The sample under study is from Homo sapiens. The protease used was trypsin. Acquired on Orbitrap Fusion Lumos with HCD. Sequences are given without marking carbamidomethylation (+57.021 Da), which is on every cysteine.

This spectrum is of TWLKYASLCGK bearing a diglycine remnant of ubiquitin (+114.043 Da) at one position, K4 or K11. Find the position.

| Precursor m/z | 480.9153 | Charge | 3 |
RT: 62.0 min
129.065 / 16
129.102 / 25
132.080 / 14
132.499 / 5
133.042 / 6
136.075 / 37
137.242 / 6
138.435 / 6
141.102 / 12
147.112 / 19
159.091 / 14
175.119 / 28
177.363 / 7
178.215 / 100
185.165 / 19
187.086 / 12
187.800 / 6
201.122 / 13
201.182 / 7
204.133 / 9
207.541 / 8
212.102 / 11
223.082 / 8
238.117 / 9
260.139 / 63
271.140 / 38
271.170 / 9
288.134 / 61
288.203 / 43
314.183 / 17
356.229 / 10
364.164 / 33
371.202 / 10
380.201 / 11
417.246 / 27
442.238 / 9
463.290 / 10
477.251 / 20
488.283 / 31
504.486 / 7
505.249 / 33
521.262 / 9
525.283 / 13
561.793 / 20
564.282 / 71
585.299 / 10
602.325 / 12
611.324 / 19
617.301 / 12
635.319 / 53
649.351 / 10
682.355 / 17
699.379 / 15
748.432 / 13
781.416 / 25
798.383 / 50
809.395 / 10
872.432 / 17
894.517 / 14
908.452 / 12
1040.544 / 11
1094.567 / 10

It is on K4, making the peptide TWLK[GG]YASLCGK. The evidence from y5 at 564.282, y6 at 635.319 and y7 at 798.383 fits K4 and not K11.

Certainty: very strong, 99%
Fragment ions: 129.102 (y1-H2O), 133.042 (imm(C(cam))), 136.075 (imm(Y)), 147.112 (y1), 159.091 (imm(W)), 204.133 (y2), 260.139 (a2), 288.134 (b2), 364.164 (y3), 477.251 (y4), 564.282 (y5), 617.301 (y6-H2O), 635.319 (y6), 798.383 (y7)